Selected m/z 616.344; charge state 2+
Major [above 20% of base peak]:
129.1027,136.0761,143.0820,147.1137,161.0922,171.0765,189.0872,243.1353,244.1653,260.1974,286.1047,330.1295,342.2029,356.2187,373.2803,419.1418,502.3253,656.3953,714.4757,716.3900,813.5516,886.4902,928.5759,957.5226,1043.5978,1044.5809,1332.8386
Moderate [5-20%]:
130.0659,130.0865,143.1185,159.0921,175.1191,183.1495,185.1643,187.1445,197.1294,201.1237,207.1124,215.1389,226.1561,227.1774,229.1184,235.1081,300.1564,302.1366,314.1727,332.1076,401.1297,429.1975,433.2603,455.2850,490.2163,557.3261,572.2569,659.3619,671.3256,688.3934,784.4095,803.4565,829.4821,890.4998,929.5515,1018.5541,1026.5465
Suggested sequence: STDDVVLEILK (prob. 99%)
Modifications: none
Theoretical neutral mass: 1230.6707 Da
Share of listed intensity explained: 59%
Neutral mass: 1230.673 Da
Explained peaks: 147.1137 [y1]; 260.1974 [y2]; 373.2803 [y3]; 502.3253 [y4]; 714.4757 [y6]; 813.5516 [y7]; 928.5759 [y8]; 1043.5978 [y9]; 189.0872 [b2]; 419.1418 [b4]; 129.1027 [y1-H2O]; 130.0865 [y1-NH3]; 171.0765 [b2-H2O]; 286.1047 [b3-H2O]; 401.1297 [b4-H2O]; 161.0922 [a2]; 215.1389 [internal LE-CO]; 227.1774 [internal IL]; 243.1353 [internal LE]; 314.1727 [internal DVV]; 330.1295 [internal DDV]; 332.1076 [internal TDD]; 342.2029 [internal VLE]; 356.2187 [internal LEI]; 429.1975 [internal DDVV]; 455.2850 [internal VLEI]

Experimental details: The sample analysed here came from Verticillium dahliae JR2. The proteins were cleaved with trypsin. MS/MS acquired on Q Exactive HF. The peak lists were processed by MaxQuant, which moves fragments of known charge to their 1+ m/z.